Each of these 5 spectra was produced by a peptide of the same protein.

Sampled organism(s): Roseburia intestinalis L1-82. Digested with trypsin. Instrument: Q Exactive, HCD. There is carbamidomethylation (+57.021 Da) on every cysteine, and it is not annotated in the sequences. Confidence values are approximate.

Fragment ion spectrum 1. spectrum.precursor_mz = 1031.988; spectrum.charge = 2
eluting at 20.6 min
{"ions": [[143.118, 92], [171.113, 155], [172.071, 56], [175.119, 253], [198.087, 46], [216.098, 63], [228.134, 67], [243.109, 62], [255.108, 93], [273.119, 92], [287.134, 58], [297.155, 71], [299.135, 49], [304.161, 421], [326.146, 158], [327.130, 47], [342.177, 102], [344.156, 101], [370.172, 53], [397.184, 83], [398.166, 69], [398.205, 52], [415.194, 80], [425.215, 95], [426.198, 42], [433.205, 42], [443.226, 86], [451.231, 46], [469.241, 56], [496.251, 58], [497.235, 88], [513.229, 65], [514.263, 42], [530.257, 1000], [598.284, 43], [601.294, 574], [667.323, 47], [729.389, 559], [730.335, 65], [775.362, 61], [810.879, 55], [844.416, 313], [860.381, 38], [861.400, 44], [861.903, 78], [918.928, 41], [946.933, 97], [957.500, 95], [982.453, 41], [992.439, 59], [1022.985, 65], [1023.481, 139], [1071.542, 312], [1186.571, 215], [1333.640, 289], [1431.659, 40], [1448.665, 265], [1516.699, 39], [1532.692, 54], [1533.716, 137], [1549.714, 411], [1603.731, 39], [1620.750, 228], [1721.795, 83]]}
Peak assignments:
ion	m/z
y_1+ +R	175.12
y_2+ +E	304.16
y_3+ +E	433.21
y_4+ +P	530.26
y_5+ +A	601.29
y_6+ +K	729.39
y_7+ +D	844.42
y_8+ +I	957.50
y_9+ +N	1071.54
y_10+ +D	1186.57
y_11+ +F	1333.64
y_11++	667.32
y_12+ +D	1448.67
y_13+ +T	1549.71
y_13++	775.36
y_14+ +A	1620.75
y_14++	810.88
y_15+ +T	1721.80
y_15++	861.40
y_17++ +GN	946.93
y_18++ +A	982.45
b_2+ +VA	171.11
b_3+ +G	228.13
b_4+ +N	342.18
b_5+ +T	443.23
b_6+ +A	514.26
b_8+ +TD	730.34
b_10+ +FD	992.44
b_15+	1533.72
y_2-NH3+	287.13
y_3-H2O+	415.19
y_4-NH3+	513.23
y_13-NH3+	1532.69
y_14-NH3+	1603.73
b_5-H2O+	425.22
b_5-NH3+	426.20
b_6-H2O+	496.25
b_6-NH3+	497.24
b_7-NH3+	598.28
b_9-NH3+	860.38
b_15-NH3+	1516.70
a_2+	143.12
parent-H2O++	1022.99
parent-NH3++	1023.48
internal-GN	172.07
internal-NT-H2O	198.09
internal-NT	216.10
internal-AGN	243.11
internal-GNT-H2O	255.11
internal-GNT	273.12
internal-AGNT	344.16
y_15++ isotope	861.90
Top hit: VAGNTATDFDNIDKAPEER (prob. 0.99)

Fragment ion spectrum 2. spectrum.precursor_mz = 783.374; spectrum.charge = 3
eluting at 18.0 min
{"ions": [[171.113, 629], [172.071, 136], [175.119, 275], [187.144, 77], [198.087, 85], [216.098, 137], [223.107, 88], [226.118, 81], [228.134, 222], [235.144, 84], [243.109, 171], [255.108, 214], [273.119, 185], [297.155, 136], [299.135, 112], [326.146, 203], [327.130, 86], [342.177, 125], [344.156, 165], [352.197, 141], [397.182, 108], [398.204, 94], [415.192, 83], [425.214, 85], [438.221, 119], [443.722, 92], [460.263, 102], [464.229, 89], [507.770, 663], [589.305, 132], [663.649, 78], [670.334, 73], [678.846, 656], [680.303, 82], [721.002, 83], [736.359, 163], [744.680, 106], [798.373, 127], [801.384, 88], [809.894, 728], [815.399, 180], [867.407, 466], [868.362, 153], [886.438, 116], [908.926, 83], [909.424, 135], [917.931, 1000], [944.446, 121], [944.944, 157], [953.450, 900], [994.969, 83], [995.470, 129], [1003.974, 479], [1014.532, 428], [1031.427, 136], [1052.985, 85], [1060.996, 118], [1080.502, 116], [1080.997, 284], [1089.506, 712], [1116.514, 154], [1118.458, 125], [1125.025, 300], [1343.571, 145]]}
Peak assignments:
ion	m/z
y_1+ +R	175.12
y_3+ +RE	460.26
y_4+ +E	589.31
y_6+ +PE	815.40
y_7+ +A	886.44
y_7++	443.72
y_8+ +K	1014.53
y_8++	507.77
y_11++ +NID	678.85
y_12++ +D	736.36
y_13++ +F	809.89
y_14++ +D	867.41
y_15++ +T	917.93
y_16++ +A	953.45
y_17++ +T	1003.97
y_18++ +N	1061.00
y_19++ +G	1089.51
y_20++ +A	1125.03
b_2+ +VA	171.11
b_3+ +G	228.13
b_4+ +N	342.18
y_6-NH3+	798.37
y_11-NH3++	670.33
y_13-NH3++	801.38
y_15-H2O++	908.93
y_15-NH3++	909.42
y_16-H2O++	944.45
y_17-H2O++	994.97
y_17-NH3++	995.47
y_19-H2O++	1080.50
y_19-NH3++	1081.00
y_20-NH3++	1116.51
b_5-H2O+	425.21
internal-GN	172.07
internal-NT-H2O	198.09
internal-NT	216.10
internal-AGN	243.11
internal-GNT-H2O	255.11
internal-GNT	273.12
internal-AGNT	344.16
internal-EER-H2O	397.18
internal-EER	415.19
y_16-H2O++ isotope	944.94
Top hit: VAGNTATDFDNIDKAPEERER (prob. 0.99)

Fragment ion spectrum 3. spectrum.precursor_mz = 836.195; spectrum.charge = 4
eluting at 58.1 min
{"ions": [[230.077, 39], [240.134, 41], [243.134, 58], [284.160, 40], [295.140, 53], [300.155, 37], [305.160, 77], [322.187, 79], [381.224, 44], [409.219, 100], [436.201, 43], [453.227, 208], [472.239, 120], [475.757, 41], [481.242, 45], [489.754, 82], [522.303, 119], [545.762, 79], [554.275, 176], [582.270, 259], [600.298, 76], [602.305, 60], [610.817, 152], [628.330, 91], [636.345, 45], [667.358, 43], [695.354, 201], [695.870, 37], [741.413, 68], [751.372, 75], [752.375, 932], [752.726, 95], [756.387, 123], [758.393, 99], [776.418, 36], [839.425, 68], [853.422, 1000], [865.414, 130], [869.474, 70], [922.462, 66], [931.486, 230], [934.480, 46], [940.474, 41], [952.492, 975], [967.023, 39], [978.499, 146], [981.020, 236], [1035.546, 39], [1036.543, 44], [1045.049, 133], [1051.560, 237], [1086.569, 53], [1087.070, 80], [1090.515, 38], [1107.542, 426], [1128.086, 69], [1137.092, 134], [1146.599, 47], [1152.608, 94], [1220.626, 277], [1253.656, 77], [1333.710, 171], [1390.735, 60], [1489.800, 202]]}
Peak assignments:
ion	m/z
y_2+ +FR	322.19
y_3+ +M	453.23
y_4+ +E	582.27
y_5+ +I	695.35
y_6+ +G	752.38
y_7+ +T	853.42
y_8+ +V	952.49
y_9+ +V	1051.56
y_10+ +T	1152.61
y_11+ +T	1253.66
b_4+	409.22
b_5+ +L	522.30
b_6+ +N	636.35
b_7+ +D	751.37
b_8+ +N	865.41
b_9+ +L	978.50
b_9++	489.75
b_10+ +E	1107.54
b_10++	554.28
b_11+ +I	1220.63
b_11++	610.82
b_12+ +L	1333.71
b_12++	667.36
b_13+ +G	1390.74
b_13++	695.87
b_14+ +V	1489.80
b_17++ +KED	931.49
b_18++ +V	981.02
b_19++ +Q	1045.05
y_2-NH3+	305.16
y_3-NH3+	436.20
y_8-H2O+	934.48
b_9-NH3++	481.24
b_10-NH3+	1090.52
b_10-NH3++	545.76
b_11-NH3++	602.31
b_19-NH3++	1036.54
b_20-H2O++	1086.57
b_21-H2O++	1137.09
a_4+	381.22
internal-ND	230.08
internal-LE	243.13
internal-GIE	300.16
internal-VKED	472.24
b_20-H2O++ isotope	1087.07
Top hit: GTLHLNDNLEILGVKEDVQTTVVTGIEMFR (prob. 0.99)

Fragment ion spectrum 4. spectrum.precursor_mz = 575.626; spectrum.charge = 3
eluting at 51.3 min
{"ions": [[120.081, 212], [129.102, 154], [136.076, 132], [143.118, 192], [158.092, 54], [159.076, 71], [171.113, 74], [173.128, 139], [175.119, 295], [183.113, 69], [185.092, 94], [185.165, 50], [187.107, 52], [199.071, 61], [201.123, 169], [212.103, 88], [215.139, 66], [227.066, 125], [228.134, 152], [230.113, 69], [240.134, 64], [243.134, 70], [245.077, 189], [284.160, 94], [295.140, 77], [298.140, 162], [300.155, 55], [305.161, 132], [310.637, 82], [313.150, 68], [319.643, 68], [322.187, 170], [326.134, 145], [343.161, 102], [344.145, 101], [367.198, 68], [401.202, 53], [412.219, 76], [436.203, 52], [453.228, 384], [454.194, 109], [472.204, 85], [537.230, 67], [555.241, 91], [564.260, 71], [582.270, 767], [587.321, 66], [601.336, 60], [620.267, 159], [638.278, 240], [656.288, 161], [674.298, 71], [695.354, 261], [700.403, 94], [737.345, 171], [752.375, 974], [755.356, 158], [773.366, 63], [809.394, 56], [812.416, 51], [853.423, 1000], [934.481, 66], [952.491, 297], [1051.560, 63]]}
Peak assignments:
ion	m/z
y_1+ +R	175.12
y_2+ +F	322.19
y_3+ +M	453.23
y_4+ +E	582.27
y_5+ +I	695.35
y_6+ +G	752.38
y_7+ +T	853.42
y_8+ +V	952.49
y_9+ +V	1051.56
b_2+ +ED	245.08
b_3+ +V	344.15
b_4+ +Q	472.20
b_6+ +TT	674.30
b_7+ +V	773.37
y_1-NH3+	158.09
y_2-NH3+	305.16
y_3-NH3+	436.20
y_4-H2O+	564.26
y_8-H2O+	934.48
b_2-H2O+	227.07
b_3-H2O+	326.13
b_4-H2O+	454.19
b_5-H2O+	555.24
b_6-H2O+	656.29
b_7-H2O+	755.36
internal-GI-CO	143.12
internal-TG	159.08
internal-GI	171.11
internal-TV-CO	173.13
internal-TV-H2O	183.11
internal-TV	201.12
internal-QT-H2O	212.10
internal-IE-CO	215.14
internal-VQ	228.13
internal-QT	230.11
internal-IE	243.13
internal-GIE	300.16
internal-DVQ	343.16
internal-TGIE	401.20
immonium F	120.08
Top hit: EDVQTTVVTGIEMFR (prob. 0.99)

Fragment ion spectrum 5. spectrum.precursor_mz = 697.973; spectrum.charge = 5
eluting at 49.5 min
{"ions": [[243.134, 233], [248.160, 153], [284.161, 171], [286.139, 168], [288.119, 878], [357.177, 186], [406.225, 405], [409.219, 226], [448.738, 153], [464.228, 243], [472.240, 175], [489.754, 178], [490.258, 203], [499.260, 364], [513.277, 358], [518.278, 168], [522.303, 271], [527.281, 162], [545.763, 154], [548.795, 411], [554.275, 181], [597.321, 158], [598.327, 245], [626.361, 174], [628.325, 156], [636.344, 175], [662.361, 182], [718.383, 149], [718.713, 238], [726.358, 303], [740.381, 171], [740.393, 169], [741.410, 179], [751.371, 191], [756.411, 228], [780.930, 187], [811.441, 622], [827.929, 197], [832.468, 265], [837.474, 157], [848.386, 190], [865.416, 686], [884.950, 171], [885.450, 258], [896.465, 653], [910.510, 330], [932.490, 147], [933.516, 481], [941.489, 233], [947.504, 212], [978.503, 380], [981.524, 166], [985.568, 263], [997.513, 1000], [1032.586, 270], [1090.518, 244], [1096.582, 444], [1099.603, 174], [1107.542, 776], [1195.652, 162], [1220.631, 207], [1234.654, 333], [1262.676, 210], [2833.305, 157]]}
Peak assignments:
ion	m/z
y_4+	597.32
y_5+ +E	726.36
y_7+ +GI	896.47
y_7++	448.74
y_8+ +T	997.51
y_8++	499.26
y_9+ +V	1096.58
y_9++	548.80
y_10+ +V	1195.65
y_10++	598.33
y_19+++	718.38
b_4+	409.22
b_5+ +L	522.30
b_6+ +N	636.34
b_7+ +D	751.37
b_8+ +N	865.42
b_9+ +L	978.50
b_9++	489.75
b_10+ +E	1107.54
b_10++	554.28
b_11+ +I	1220.63
y_5-CH4SO+	662.36
y_7-CH4SO+	832.47
y_8-CH4SO+	933.52
y_8-H2O++	490.26
y_9-CH4SO+	1032.59
b_8-NH3+	848.39
b_10-NH3+	1090.52
b_10-NH3++	545.76
internal-LE	243.13
internal-NLE	357.18
internal-VKED	472.24
y_19+++ isotope	718.71
Top hit: GTLHLNDNLEILGVKEDVQTTVVTGIEM[Oxidation]FRK (prob. 0.99)

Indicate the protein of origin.
Elongation factor Tu (tuf, C7GG86).

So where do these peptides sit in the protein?
VAGNTATDFDNIDKAPEER (40-58), VAGNTATDFDNIDKAPEERER (40-60), GTLHLNDNLEILGVKEDVQTTVVTGIEMFR (235-264), GTLHLNDNLEILGVKEDVQTTVVTGIEMFRK (235-265), EDVQTTVVTGIEMFR (250-264).

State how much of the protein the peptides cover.
Coverage by residue: 52 of 395 (13%).